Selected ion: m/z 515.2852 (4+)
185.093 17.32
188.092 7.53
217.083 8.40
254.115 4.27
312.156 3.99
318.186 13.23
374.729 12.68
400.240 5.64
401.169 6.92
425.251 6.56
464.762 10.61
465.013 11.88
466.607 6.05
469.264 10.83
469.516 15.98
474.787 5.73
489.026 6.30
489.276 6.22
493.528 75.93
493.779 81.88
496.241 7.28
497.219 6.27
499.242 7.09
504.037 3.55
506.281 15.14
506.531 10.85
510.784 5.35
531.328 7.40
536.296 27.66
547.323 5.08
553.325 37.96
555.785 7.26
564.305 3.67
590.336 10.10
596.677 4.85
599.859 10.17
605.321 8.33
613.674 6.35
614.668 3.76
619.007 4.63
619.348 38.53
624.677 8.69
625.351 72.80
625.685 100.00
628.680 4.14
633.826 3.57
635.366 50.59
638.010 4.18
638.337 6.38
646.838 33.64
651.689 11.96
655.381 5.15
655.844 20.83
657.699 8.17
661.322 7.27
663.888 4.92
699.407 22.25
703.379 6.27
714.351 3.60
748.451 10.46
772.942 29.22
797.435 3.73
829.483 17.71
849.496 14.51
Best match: SPSELFAQHIVTIVH[Oxidation]HVK [0.35]; SPSELFAQHIVTIVHH[Oxidation]VK [0.35]
Positional isomers that this scan does not fully resolve.
Fragment ions for the first candidate: 185.09 (b_2+), 217.08 (int SE), 254.12 (b_3-H2O+), 318.19 (y_5++), 374.73 (y_6++), 400.24 (y_10+++), 401.17 (b_4+), 425.25 (y_7++), 466.61 (y_12+++), 469.26 (y_16++++), 469.52 (y_16++++ isotope), 474.79 (y_8++), 493.53 (y_17++++), 493.78 (y_17++++ isotope), 496.24 (b_5-H2O+), 499.24 (b_9++), 510.78 (precursor-H2O++++), 531.33 (y_9++), 536.30 (y_4+), 553.33 (y_14+++), 555.79 (b_10++), 599.86 (y_10++), 605.32 (b_11++), 625.35 (y_16+++), 625.69 (y_16+++ isotope), 635.37 (y_5+), 638.01 (b_17+++), 646.84 (b_12-H2O++), 655.38 (y_11-NH3++), 655.84 (b_12++), 657.70 (y_17+++), 661.32 (b_6+), 663.89 (y_11++), 699.41 (y_12++), 703.38 (b_13-H2O++), 714.35 (b_7-H2O+), 748.45 (y_6+), 772.94 (y_13++), 829.48 (y_14++), 849.50 (y_7+)

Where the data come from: Species: Mus musculus. Proteolysis: trypsin. The measurements used Orbitrap Fusion Lumos as the mass spectrometer and CID for fragmentation.